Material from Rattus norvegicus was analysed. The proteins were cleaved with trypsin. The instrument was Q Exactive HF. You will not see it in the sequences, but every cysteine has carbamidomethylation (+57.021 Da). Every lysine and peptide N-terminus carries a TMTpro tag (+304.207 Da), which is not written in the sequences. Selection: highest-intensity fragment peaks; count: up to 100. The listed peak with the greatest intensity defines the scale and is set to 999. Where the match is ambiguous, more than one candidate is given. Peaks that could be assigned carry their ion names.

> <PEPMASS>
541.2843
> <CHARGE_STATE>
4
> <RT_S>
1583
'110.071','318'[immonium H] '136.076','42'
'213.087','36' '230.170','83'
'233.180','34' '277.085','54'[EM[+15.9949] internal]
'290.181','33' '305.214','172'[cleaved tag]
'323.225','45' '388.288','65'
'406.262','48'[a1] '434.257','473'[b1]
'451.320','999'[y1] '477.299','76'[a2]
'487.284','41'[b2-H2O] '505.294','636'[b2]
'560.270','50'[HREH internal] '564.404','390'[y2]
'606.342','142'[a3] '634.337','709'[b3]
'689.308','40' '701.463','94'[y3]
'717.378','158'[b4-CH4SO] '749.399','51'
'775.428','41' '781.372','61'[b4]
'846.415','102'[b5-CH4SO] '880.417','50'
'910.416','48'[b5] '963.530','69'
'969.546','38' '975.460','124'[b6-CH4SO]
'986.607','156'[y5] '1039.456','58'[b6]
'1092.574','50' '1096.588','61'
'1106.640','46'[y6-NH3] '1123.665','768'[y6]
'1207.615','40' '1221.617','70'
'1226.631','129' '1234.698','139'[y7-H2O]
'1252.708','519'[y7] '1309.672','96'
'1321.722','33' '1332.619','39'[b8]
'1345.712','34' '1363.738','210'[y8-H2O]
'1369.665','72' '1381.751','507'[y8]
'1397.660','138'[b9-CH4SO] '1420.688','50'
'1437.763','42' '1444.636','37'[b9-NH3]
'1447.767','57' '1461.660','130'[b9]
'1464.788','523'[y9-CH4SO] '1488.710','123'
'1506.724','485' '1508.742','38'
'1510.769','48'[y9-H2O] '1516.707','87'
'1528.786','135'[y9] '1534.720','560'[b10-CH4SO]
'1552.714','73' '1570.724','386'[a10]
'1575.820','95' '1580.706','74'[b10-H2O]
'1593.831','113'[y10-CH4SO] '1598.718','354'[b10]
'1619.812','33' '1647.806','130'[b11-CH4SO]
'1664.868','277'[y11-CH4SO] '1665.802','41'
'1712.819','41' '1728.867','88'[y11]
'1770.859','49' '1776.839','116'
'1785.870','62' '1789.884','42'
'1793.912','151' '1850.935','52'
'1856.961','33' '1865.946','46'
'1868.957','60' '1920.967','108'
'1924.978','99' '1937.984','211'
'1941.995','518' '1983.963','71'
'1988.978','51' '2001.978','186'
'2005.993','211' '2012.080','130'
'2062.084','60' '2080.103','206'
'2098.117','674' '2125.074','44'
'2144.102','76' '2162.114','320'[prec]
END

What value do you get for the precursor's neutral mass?
Neutral mass = 4 × (m/z − 1.00728) = 2161.108 Da.

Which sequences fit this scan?
EAEM[+15.9949]EEHREHIK
ID confidence: 99%
Not ruled out: none close

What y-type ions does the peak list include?
y1, y2, y3, y5, y6, y7, y8, y9 and y11.

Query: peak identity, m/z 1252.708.
The peak at m/z 1252.708 comes from y7, that is, the last 7 residues (EHREHIK), charge 1+.

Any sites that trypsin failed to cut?
1 in total, after R8.